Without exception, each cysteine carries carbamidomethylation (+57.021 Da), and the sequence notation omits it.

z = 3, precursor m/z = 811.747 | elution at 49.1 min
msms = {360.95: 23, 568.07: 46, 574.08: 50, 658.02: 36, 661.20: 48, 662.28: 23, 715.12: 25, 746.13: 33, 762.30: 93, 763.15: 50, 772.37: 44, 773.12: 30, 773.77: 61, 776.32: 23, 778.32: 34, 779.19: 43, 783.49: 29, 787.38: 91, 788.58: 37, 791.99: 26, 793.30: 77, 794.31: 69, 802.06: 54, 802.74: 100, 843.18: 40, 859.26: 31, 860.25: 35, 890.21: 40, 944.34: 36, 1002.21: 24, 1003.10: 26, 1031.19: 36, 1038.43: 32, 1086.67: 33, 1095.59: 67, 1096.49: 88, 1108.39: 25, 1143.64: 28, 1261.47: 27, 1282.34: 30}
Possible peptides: {"INM[Oxidation]NGINNSSGM[Oxidation]VDARSIPVLAK": "90%"}
PTMs: oxidation on M3 and oxidation on M12 | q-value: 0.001 | Residues whose order the peaks leave open: I1-G5, I6-N8, S9-A15, R16-P19, V20-L21, A22-K23
Peak assignments:
mz,ion
773.77,y15++
776.32,b15++
944.34,y18++
1002.21,b19++
1108.39,b21++

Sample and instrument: Protein digestion was performed with trypsin. The data were collected using CID fragmentation. Fragment masses are of low resolution, good to about 0.5 m/z.